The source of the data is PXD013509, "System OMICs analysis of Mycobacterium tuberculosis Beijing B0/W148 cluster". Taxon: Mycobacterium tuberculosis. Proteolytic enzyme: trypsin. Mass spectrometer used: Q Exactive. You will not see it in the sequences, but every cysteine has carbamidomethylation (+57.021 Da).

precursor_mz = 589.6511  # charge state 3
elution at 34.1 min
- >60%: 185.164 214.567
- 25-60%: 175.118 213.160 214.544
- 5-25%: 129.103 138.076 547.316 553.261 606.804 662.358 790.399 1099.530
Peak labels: {"y1": 175.118, "y5": 547.316, "y6": 662.358, "y7": 790.399, "y10": 1099.530, "y11++": 606.804, "b2": 213.160, "a2": 185.164}
Best hit: VIQTLLGDHQDSVVSR - 0.90
Formula: C75H127N23O26
Explained intensity: 62%
Bond coverage: 7 of 15
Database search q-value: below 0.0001
Species: Mycobacterium tuberculosis
Observed mass: 1765.931 Da
Order not shown by the fragments: V1-I2, Q3-L5, G7-H9, S12-S15